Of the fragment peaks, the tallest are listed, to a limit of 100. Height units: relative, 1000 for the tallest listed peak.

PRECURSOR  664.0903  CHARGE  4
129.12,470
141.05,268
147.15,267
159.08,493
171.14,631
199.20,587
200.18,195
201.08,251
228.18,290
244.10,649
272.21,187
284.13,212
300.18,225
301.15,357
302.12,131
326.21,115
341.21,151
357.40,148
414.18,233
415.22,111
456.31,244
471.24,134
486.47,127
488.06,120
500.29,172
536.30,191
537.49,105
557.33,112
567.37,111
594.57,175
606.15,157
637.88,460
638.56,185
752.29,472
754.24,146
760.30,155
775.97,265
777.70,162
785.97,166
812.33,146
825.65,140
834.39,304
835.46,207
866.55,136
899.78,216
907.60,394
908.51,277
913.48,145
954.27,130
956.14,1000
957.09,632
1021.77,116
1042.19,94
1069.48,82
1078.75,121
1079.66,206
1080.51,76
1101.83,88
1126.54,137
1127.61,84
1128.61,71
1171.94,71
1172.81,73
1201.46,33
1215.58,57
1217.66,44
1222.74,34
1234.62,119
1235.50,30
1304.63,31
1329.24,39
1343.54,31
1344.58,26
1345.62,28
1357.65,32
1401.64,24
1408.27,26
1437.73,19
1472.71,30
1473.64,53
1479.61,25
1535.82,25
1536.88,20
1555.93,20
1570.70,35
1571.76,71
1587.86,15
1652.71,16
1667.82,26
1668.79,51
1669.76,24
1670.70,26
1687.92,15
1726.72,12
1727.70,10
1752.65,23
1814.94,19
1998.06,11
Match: VVIWNMPPMLKEEDEKNENIPK
Certainty: 99%
Close rivals: none
Modified residues: none
Formula: C118H189N29O36S2
Monoisotopic mass: 2652.3291 Da
Mass error: +1.1 ppm
Cleavages seen: 14 of 21
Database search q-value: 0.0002
Neutral mass: 2652.332 Da
Ion assignments: y1-H2O at 129.12; y1 at 147.15; W immonium at 159.08; a2 at 171.14; b2 at 199.20; y2 at 244.10; a3 at 284.13; y5^2 at 301.15; y3 at 357.40; y4 at 471.24; y8^2 at 486.47; y16^3 at 637.88; y15^2 at 907.60; y16^2 at 956.14; y17^2 at 1021.77; y9-NH3 or y18-H2O^2 at 1069.48; y18^2 at 1078.75; y19^2 at 1171.94; y10 at 1215.58; y12 at 1472.71

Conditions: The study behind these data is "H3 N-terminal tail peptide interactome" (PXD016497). Sampled organism(s): Xenopus laevis. Recorded for this sample: material: egg extract; extract: biotinylated H3.3 N-terminal tail peptide pull-down, streptavidin beads. The proteins underwent trypsin digestion. MS2 spectra: HCD, acquired on Orbitrap Fusion. MS2 resolution: low (0.5 m/z tolerance).